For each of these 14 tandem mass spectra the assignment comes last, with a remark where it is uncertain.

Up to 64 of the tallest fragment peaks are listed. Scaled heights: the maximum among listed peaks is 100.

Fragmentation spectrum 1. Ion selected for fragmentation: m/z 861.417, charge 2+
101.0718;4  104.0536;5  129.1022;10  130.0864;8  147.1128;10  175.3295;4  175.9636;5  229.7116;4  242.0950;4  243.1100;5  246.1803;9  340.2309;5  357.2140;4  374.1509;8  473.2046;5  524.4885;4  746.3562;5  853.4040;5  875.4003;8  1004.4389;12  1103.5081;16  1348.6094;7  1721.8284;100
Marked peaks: 1721.83 [precursor], 1103.51 [b9], 1004.44 [b8], 147.11 [y1], 129.10 [y1-H2O], 246.18 [y2], 374.15 [int(MNQ)], 875.40 [b7], 130.09 [y1-NH3], 746.36 [b6], 104.05 [Imm-M], 357.21 [y3-NH3], 101.07 [Imm-Q]
Suggested sequence: RQENFAEEVMNQVK
Certainty: 99%
PTMs: none; Cleavages seen: 6 of 13

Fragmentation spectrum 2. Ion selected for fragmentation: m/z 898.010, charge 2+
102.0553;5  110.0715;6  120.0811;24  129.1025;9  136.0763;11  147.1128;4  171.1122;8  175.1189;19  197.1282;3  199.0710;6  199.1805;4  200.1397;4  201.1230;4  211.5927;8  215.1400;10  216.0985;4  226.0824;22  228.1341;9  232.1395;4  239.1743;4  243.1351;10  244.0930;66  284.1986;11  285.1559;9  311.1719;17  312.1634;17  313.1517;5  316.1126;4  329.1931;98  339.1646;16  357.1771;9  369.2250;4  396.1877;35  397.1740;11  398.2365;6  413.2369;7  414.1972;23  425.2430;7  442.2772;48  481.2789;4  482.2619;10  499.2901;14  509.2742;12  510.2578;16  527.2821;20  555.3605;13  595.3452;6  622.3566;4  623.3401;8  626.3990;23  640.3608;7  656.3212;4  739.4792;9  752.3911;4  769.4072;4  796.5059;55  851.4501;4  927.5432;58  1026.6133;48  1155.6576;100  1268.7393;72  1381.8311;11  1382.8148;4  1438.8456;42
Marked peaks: 1155.66 [y11], 329.19 [y3], 1268.74 [y12], 244.09 [b2], 927.54 [y9], 796.51 [y8], 1026.61 [y10], 442.28 [y4], 1438.85 [y14], 396.19 [b4-H2O], 414.20 [b4], 626.40 [y6], 226.08 [b2-H2O], 527.28 [b5], 175.12 [y1], 312.16 [y3-NH3], 339.16 [b3-H2O], 510.26 [b5-NH3], 499.29 [a5], 555.36 [y5], 509.27 [b5-H2O], 1381.83 [y13], 397.17 [b4-NH3], 284.20 [int(IGL)], 243.14 [int(IE)], 215.14 [int(IE-CO)], 228.13 [int(NI)], 285.16 [int(NIG)], 739.48 [y7], 357.18 [b3], 171.11 [int(IG)], 623.34 [b6-NH3], 413.24 [int(GLIE)], 640.36 [b6], 398.24 [int(NIGL)], 102.06 [a1], 200.14 [int(NI-CO)], 622.36 [b6-H2O], 216.10 [a2], 769.41 [b7], 851.45 [b8-NH3], 232.14 [y2]
Suggested sequence: ENIGLIEVMGLAILPGR
Certainty: 99%
PTMs: none; Cleavages seen: 15 of 16

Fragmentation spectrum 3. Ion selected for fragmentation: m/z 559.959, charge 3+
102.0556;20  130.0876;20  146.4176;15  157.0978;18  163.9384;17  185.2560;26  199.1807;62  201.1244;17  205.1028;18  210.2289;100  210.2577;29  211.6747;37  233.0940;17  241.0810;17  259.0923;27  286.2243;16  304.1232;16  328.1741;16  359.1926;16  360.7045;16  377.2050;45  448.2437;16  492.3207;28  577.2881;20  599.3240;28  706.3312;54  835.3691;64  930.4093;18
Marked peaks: 835.37 [y7], 199.18 [a2], 706.33 [y6], 377.21 [y3], 599.32 [b6-H2O], 259.09 [int(EE)], 130.09 [y1-NH3], 102.06 [Imm-E], 577.29 [y5], 201.12 [int(SL)], 359.19 [y3-H2O], 448.24 [y4]
Suggested sequence: LLTMASLIEEEATEK
Certainty: 90%
PTMs: none; Cleavages seen: 5 of 14

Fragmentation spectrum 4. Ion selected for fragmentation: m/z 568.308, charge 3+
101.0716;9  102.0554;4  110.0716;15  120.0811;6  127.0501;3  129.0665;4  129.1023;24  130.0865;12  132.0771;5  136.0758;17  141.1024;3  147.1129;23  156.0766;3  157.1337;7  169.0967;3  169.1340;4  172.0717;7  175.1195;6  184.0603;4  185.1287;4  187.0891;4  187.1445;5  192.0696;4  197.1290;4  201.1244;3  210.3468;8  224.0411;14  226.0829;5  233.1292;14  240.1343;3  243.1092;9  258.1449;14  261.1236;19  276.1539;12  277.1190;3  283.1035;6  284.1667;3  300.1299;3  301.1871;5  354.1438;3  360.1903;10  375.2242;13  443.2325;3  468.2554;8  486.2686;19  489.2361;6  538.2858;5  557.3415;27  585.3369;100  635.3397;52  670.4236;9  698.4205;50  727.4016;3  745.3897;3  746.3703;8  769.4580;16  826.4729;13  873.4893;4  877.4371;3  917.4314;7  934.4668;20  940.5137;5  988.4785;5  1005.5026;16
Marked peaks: 585.34 [b5], 635.34 [y5], 698.42 [b6], 557.34 [a5], 129.10 [y1-H2O], 147.11 [y1], 934.47 [y8], 486.27 [b4], 261.12 [int(PY)], 136.08 [Imm-Y], 769.46 [b7], 1005.50 [y9], 233.13 [int(PY-CO)], 258.14 [y2-H2O], 826.47 [b8], 375.22 [y3], 130.09 [y1-NH3], 276.15 [y2], 360.19 [int(PYV)], 101.07 [Imm-Q], 243.11 [int(NQ)], 670.42 [a6], 468.26 [b4-H2O], 746.37 [y6-NH3], 157.13 [int(LA-CO)], 172.07 [int(GN)], 917.43 [y8-NH3], 489.24 [int(PYVE)], 988.48 [y9-NH3], 940.51 [b9], 538.29 [y4], 185.13 [int(LA)], 102.06 [Imm-E], 129.07 [int(AG)], 745.39 [y6-H2O], 201.12 [int(LS)], 300.13 [int(GNQ)], 877.44 [y7], 284.17 [b5-H2O^2]
Suggested sequence: RELSVLAGNQPYVEK
Certainty: 99%
PTMs: none; Cleavages seen: 11 of 14

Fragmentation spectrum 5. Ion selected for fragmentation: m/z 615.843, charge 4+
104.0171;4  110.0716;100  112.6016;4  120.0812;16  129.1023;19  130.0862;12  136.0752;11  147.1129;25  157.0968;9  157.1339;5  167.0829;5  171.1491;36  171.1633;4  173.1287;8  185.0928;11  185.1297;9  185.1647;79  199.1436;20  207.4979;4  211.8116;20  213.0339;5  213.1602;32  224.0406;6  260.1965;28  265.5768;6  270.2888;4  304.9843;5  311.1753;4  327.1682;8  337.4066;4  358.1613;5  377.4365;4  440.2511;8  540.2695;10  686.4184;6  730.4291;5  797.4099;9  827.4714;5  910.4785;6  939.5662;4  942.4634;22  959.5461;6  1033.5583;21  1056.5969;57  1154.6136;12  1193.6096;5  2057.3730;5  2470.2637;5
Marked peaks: 110.07 [Imm-H], 185.16 [a2], 1056.60 [y10], 171.15 [int(VV-CO)], 213.16 [b2], 260.20 [y2], 147.11 [y1], 199.14 [int(VV)], 129.10 [y1-H2O], 1154.61 [b10], 130.09 [y1-NH3], 185.09 [int(PS)], 157.10 [int(PS-CO)], 185.13 [int(AL)], 327.17 [int(PSAA)], 440.25 [int(PSAAL)], 959.55 [y9], 167.08 [int(PS-H2O)], 730.43 [y6], 358.16 [int(IED)], 157.13 [int(AL-CO)]
Suggested sequence: IVVNNREISEHIPSAALIEDIK
Certainty: 90%
PTMs: none; Cleavages seen: 7 of 21

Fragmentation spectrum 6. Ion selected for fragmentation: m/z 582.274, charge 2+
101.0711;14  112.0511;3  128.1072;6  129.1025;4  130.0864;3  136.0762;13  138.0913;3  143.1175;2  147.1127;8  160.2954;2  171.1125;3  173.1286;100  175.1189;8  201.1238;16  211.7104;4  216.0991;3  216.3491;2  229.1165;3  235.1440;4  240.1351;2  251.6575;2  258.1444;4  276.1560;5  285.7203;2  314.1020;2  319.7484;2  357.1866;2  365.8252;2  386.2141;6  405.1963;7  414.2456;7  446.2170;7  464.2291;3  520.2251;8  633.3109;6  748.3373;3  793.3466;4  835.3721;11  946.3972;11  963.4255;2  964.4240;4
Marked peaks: 173.13 [a2], 201.12 [b2], 101.07 [Imm-Q], 946.40 [y8-NH3], 835.37 [y7], 520.23 [y4], 147.11 [y1], 405.20 [y3], 633.31 [y5], 276.16 [y2], 258.14 [y2-H2O], 129.10 [y1-H2O], 216.10 [int(QS)], 130.09 [y1-NH3], 748.34 [y6], 229.12 [int(DL)], 963.43 [y8]
Suggested sequence: SIQSDLDEEK
Certainty: 99%
PTMs: none; Cleavages seen: 8 of 9

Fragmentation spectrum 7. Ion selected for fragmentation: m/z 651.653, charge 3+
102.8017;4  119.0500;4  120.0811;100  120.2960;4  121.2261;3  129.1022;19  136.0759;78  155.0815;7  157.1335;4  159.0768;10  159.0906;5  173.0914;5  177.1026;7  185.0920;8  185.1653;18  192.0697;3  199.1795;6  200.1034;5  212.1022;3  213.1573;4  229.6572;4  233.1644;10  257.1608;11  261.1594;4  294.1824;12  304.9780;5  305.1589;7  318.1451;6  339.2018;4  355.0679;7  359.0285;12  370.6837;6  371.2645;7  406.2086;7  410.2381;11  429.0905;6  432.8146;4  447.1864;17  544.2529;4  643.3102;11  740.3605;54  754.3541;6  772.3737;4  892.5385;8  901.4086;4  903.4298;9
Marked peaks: 120.08 [Imm-F], 136.08 [Imm-Y], 740.36 [y6], 129.10 [y1-H2O], 447.19 [int(PGYE)], 294.18 [y2], 643.31 [y5], 159.08 [b2], 233.16 [int(IF-CO)], 903.43 [y7], 155.08 [int(PG)], 370.68 [y6^2], 318.15 [int(YPG)], 159.09 [Imm-W], 261.16 [int(IF)], 772.37 [b8-H2O]
Suggested sequence: ASSGWTSIFIYPGYEFK
Certainty: 90%
PTMs: none; Cleavages seen: 5 of 16

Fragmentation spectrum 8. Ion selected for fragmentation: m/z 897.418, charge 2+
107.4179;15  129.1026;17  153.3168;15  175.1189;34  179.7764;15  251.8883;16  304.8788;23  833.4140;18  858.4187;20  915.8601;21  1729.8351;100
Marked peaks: 175.12 [y1], 858.42 [y8]
Suggested sequence: KGEM(+15.99)VDM(+15.99)INNGNGQVR
Certainty: 60%

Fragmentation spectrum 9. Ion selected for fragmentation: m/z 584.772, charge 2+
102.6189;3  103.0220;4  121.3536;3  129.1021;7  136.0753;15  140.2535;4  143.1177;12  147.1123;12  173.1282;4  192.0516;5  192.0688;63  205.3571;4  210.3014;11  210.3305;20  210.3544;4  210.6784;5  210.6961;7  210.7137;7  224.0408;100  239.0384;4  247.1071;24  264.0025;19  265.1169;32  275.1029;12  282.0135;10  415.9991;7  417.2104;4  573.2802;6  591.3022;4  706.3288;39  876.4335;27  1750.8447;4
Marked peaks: 706.33 [y6], 265.12 [a2], 876.43 [y8], 136.08 [Imm-Y], 275.10 [b2-H2O], 147.11 [y1], 129.10 [y1-H2O], 573.28 [y5-H2O], 591.30 [y5]
Suggested sequence: EYGLDEDTVK
Certainty: 90%
PTMs: none; Cleavages seen: 4 of 9

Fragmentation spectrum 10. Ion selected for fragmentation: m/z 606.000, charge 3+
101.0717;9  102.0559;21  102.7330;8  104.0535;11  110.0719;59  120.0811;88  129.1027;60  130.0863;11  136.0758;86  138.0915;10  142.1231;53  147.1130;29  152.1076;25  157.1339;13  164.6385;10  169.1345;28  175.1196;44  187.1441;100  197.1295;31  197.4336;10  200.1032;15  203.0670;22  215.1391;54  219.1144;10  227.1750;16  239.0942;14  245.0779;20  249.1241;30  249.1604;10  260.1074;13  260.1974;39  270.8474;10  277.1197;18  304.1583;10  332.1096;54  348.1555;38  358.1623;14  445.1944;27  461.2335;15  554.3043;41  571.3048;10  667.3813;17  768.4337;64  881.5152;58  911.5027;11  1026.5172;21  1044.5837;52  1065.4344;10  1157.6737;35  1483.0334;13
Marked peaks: 187.14 [a2], 136.08 [Imm-Y], 768.43 [y6], 110.07 [Imm-H], 881.52 [y7], 215.14 [b2], 332.11 [int(SDE)], 1044.58 [y8], 175.12 [y1], 554.30 [y4], 1157.67 [y9], 197.13 [b2-H2O], 445.19 [int(SDEL)], 203.07 [int(SD)], 102.06 [Imm-E], 245.08 [int(DE)], 667.38 [y5], 227.18 [int(LL)], 358.16 [int(DEL)], 304.16 [y2]
Suggested sequence: LTSDELLYLTIHIER
Certainty: 99%
PTMs: none; Cleavages seen: 9 of 14

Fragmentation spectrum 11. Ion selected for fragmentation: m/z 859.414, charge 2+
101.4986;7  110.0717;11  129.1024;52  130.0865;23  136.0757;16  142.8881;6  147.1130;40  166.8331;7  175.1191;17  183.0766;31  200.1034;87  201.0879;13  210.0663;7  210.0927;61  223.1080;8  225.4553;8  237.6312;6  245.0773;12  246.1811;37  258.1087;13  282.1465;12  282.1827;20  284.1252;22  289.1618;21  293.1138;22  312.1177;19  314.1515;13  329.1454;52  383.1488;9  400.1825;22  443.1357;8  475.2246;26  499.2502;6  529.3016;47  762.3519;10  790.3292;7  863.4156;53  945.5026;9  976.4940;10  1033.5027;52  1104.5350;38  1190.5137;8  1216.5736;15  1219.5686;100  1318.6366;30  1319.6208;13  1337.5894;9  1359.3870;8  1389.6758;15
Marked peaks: 1219.57 [y11], 200.10 [b2], 329.15 [b3], 1033.50 [y9], 1104.54 [y10], 183.08 [b2-NH3], 1318.64 [y12], 475.22 [y4], 400.18 [b4], 289.16 [y2], 312.12 [b3-NH3], 175.12 [y1], 1389.68 [y13], 258.11 [int(QE)], 201.09 [int(EA)], 762.35 [y6], 976.49 [y8], 499.25 [b5]
Suggested sequence: AQEAVDAGITC[+71.0371]LGENR
Certainty: 90%

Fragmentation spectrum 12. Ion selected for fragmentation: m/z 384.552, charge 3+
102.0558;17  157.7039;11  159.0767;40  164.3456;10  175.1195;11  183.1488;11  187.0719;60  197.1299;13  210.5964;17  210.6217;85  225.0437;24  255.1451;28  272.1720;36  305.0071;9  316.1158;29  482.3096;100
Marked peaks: 482.31 [y4], 187.07 [b2], 159.08 [a2], 272.17 [y2], 316.12 [b3], 255.15 [y2-NH3], 102.06 [Imm-E], 175.12 [y1]
Suggested sequence: GEELQLPLPR
Certainty: 99%
PTMs: none; Cleavages seen: 5 of 9

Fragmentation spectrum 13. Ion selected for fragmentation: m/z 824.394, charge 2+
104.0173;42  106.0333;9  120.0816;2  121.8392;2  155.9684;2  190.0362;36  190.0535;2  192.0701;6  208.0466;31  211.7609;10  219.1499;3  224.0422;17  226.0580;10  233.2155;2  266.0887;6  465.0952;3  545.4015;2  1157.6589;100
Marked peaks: 120.08 [Imm-F], 190.05 [b1]
Suggested sequence: (+42.01)-M(+15.99)LFIDNQNINDPR
Certainty: 60%

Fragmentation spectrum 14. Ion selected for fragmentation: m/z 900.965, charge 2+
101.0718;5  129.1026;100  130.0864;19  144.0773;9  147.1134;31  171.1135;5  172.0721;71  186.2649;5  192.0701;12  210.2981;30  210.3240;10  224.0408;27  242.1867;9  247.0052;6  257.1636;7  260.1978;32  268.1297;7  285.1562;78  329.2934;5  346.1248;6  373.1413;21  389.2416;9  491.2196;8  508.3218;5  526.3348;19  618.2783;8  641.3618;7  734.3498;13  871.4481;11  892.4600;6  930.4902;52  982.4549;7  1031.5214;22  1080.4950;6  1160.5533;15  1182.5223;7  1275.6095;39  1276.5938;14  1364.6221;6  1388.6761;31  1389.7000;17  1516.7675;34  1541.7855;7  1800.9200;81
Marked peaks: 129.10 [y1-H2O], 1800.92 [precursor], 285.16 [b3], 172.07 [b2], 930.49 [y8], 1275.61 [y11], 1516.77 [y13], 260.20 [y2], 1388.68 [y12], 147.11 [y1], 1031.52 [y9], 526.33 [b5], 130.09 [y1-NH3], 1160.55 [y10], 734.35 [y6], 871.45 [b8], 242.19 [y2-H2O], 389.24 [y3], 144.08 [a2], 268.13 [b3-NH3], 641.36 [b6], 257.16 [a3], 346.12 [int(DET)], 892.46 [precursor-NH3^2], 171.11 [int(GI)], 508.32 [b5-H2O]
Suggested sequence: NGIKLDETPVSEEELK
Certainty: 99%
PTMs: none; Cleavages seen: 11 of 15

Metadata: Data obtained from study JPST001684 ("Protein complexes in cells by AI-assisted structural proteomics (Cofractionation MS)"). Species of origin: Bacillus subtilis subsp. subtilis str. 168. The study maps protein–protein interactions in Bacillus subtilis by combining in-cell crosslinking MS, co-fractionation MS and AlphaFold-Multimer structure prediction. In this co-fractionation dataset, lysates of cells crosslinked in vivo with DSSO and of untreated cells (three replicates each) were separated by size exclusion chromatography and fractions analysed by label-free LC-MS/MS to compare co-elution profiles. The digest was prepared with trypsin. Tandem mass spectra were obtained on Q Exactive.